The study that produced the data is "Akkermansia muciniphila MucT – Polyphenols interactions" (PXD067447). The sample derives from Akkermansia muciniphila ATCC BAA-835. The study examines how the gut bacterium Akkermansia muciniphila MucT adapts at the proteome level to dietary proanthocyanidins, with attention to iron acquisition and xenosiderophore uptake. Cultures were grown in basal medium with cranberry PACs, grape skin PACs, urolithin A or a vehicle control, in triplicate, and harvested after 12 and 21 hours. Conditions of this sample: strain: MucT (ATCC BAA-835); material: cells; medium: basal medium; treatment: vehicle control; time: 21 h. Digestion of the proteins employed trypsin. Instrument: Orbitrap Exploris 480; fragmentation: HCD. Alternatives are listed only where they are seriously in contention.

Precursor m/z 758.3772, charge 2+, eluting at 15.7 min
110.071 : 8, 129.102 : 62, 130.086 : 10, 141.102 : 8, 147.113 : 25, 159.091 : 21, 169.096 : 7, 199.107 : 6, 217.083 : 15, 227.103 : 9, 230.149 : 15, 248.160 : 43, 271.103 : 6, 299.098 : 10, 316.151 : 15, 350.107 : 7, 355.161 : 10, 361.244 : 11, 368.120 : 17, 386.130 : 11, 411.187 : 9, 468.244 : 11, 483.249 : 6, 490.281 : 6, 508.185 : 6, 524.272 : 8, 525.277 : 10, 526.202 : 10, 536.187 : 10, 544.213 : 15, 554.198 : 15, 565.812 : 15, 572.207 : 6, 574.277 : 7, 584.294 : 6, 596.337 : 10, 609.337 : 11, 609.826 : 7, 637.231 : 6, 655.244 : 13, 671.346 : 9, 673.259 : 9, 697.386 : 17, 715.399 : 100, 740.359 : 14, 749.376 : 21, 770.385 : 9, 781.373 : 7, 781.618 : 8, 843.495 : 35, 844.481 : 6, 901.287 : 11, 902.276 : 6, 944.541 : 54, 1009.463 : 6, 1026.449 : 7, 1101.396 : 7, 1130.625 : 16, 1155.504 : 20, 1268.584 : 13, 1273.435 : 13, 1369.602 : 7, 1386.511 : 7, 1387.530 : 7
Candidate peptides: {"N[-17.0265]GGSSWTKPQEITK": 0.70, "anything else": 0.30}
Observed mass: 1514.740 Da
Peak annotations: y1-H2O 129.102, y1-NH3 130.086, y1 147.113, immonium W 159.091, y2-H2O 230.149, y2 248.160, a4 271.103, b4 299.098, int. PQE 355.161, y3 361.244, b5-H2O 368.120, b5 386.130, int. PQEI 468.244, y4 490.281, a6 544.213, b6-H2O 554.198, y9 2+ 565.812, b6 572.207, y10 2+ 609.337, b7-H2O 655.244, b7 673.259, y6-H2O 697.386, y6 715.399, precursor-H2O 2+ 749.376, y7 843.495, y8 944.541, y9 1130.625, b11 1155.504, b12 1268.584